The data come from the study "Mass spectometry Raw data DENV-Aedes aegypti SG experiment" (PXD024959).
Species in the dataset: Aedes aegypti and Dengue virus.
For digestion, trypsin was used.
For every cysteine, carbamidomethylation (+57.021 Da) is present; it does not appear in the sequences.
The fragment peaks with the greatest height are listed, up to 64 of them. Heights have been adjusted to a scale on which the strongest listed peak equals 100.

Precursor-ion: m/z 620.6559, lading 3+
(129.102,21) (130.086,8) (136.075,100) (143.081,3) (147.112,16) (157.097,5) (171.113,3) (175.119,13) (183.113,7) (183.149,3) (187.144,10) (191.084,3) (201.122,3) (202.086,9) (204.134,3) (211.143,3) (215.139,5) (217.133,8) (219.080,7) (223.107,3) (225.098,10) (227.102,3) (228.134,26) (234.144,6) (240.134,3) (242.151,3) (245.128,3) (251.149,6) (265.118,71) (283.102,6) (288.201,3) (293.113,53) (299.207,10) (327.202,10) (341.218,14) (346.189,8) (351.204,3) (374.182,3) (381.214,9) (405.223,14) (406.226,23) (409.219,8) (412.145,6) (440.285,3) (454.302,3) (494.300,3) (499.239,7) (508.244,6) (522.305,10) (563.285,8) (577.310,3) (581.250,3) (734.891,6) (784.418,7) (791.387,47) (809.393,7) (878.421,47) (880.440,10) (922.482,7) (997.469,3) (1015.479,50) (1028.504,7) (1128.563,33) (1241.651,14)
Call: YEVGAVILHSPLMSGMR [firm, 99%]
Mods: none
Chemical formula: C82H134N22O23S2
Precursor mass error: +1.3 ppm
Bond coverage: 9 of 16
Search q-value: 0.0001
Neutral mass: 1858.946 Da
Order not shown by the fragments: Y1-E2, G4-V6, P11-L12, M13-M16
Peak annotations:
(129.102,21) [VG-CO internal] (130.086,8) [n/a] (136.075,100) [Y immonium] (143.081,3) [n/a] (147.112,16) [n/a] (157.097,5) [VG internal] (171.113,3) [AV internal] (175.119,13) [y(1)] (183.113,7) [n/a] (183.149,3) [PL-CO internal] (187.144,10) [n/a] (191.084,3) [MS-CO internal] (201.122,3) [n/a] (202.086,9) [n/a] (204.134,3) [n/a] (211.143,3) [PL internal] (215.139,5) [n/a] (217.133,8) [n/a] (219.080,7) [MS internal] (223.107,3) [n/a] (225.098,10) [HS internal] (227.102,3) [n/a] (228.134,26) [VGA internal] (234.144,6) [n/a] (240.134,3) [n/a] (242.151,3) [n/a] (245.128,3) [n/a] (251.149,6) [LH internal] (265.118,71) [a(2)] (283.102,6) [n/a] (288.201,3) [n/a] (293.113,53) [b(2)] (299.207,10) [n/a] (327.202,10) [VGAV internal] (341.218,14) [GAVI internal] (346.189,8) [n/a] (351.204,3) [n/a] (374.182,3) [n/a] (381.214,9) [n/a] (405.223,14) [n/a] (406.226,23) [n/a] (409.219,8) [n/a] (412.145,6) [n/a] (440.285,3) [n/a] (454.302,3) [n/a] (494.300,3) [n/a] (499.239,7) [y(9)-H2O++] (508.244,6) [y(9)++] (522.305,10) [n/a] (563.285,8) [n/a] (577.310,3) [n/a] (581.250,3) [y(5)] (734.891,6) [y(14)++] (784.418,7) [y(15)++] (791.387,47) [y(7)] (809.393,7) [n/a] (878.421,47) [y(8)] (880.440,10) [n/a] (922.482,7) [n/a] (997.469,3) [y(9)-H2O] (1015.479,50) [y(9)] (1028.504,7) [n/a] (1128.563,33) [y(10)] (1241.651,14) [y(11)]